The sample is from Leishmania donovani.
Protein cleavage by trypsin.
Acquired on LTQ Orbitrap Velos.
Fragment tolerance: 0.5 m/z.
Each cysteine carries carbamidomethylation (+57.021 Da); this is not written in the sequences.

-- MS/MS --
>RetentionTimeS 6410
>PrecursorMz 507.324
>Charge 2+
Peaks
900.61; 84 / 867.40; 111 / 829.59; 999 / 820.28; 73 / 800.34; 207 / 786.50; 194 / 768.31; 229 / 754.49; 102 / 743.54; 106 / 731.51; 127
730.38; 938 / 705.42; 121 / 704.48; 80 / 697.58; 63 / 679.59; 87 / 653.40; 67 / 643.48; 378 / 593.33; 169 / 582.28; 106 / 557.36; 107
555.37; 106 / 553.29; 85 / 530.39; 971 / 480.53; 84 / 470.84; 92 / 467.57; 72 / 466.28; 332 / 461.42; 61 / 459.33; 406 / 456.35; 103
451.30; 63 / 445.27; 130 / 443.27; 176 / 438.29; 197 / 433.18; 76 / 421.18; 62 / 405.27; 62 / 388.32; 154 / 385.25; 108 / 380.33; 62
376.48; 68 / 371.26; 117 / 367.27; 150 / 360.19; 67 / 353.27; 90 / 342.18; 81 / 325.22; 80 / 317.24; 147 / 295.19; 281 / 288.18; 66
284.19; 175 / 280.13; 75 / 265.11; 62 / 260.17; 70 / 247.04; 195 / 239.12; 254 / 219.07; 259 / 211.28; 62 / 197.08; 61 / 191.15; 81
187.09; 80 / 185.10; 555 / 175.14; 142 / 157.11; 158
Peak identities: 829.59 -> y9; 530.39 -> y6; 730.38 -> y8; 185.10 -> b2; 459.33 -> y5; 643.48 -> y7; 466.28 -> b5-H2O; 284.19 -> b3; 157.11 -> a2; 388.32 -> y4; 317.24 -> y3; 731.51 -> y8+i; 371.26 -> b4; 555.37 -> b6; 456.35 -> a5; 754.49 -> b9; 353.27 -> b4-H2O; 900.61 -> y10; 260.17 -> y2; 697.58 -> b8
Putative peptide: IAVSIAAAGLK, 99%
Modifications: none
Bonds covered: 9 of 10
From protein: 40S ribosomal protein S25 (CGC20_2335, E9BHM6)
Residues: 71-81
Protein's organism: Leishmania donovani
Neutral mass: 1012.633 Da
Order taken from the database: L10-K11